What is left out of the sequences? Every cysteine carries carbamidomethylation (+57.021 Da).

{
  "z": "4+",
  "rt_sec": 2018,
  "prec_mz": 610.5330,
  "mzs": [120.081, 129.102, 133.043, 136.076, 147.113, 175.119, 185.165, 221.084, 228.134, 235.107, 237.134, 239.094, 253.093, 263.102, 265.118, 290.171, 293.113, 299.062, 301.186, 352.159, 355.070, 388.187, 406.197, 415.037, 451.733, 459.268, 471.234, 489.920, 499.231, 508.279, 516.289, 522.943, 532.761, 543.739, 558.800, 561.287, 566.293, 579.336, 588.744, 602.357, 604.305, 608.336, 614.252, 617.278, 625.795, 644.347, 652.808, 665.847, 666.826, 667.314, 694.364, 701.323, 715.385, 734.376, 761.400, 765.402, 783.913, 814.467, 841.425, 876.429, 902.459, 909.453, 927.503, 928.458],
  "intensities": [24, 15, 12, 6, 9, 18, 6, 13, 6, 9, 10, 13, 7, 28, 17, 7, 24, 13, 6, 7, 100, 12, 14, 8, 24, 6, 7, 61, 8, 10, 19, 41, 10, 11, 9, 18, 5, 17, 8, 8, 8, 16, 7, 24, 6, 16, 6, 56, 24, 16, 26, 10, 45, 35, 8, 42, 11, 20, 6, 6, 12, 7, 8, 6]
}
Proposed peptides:
#1 DKYRHPECFVCADCNLNLK - 0.90
PTMs: only the fixed ones; Calculated monoisotopic mass: 2438.0930 Da; Protein: PDZ and LIM domain protein 3 (PDLIM3, Q53GG5); Protein positions: 310-328; Observed mass: 2438.103 Da
Marked peaks:
147.113	y1
301.186	y5 2+
761.400	y6
876.429	y7
543.739	b8 2+
617.278	b9 2+
129.102	y1-H2O
120.081	immonium F
133.043	immonium C(cam)
136.076	immonium Y

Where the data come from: The sample derives from Homo sapiens. Sample details: strain: RD cell line; EV-A71 strain H; material: cells; medium: DMEM with 2% FBS; treatment: EV-A71 infection + vehicle (PBS); dose: MOI 0.01; time: 24 h. The proteins underwent trypsin digestion. MS/MS on Q Exactive HF, fragmentation by HCD.